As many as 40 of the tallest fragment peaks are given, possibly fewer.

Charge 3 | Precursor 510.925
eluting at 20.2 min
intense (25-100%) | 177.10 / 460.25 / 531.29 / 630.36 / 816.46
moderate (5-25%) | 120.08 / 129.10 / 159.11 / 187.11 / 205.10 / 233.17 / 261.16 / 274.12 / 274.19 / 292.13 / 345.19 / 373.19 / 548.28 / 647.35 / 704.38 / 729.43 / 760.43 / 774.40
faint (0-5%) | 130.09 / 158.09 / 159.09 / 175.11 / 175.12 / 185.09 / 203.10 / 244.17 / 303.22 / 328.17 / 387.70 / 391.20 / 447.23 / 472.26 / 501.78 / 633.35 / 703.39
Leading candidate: NASNIAWPMAGDKR
Confidence in the match: toss-up, 60%
Neutral mass: 1529.753 Da
Ion assignments:
| m/z | ion |
|---|---|
| 158.09 | a(2) |
| 159.09 | immonium W |
| 175.12 | y(1) |
| 303.22 | y(2) |
| 387.70 | y(7)^2 |
| 774.40 | y(7) |
Apparently also in the isolation window: GFSVVAGEVR/2 at m/z 510.78, with b(2) 205.10, y(2) 274.19, b(3) 292.13, b(4) 391.20, y(4) 460.25, y(5) 531.29, y(6) 630.36, y(8) 816.46

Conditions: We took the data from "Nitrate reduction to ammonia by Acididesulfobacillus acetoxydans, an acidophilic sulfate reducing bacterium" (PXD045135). This sample is of Acididesulfobacillus acetoxydans origin. Recorded for this sample: strain: DSM 29876; material: cells; medium: anoxic basal medium with glycerol and yeast extract; time: mid-exponential phase; treatment: nitrate as electron acceptor (20 mM nitrate). The sample was digested using trypsin. Precursors were fragmented using HCD; instrument: Orbitrap Exploris 480.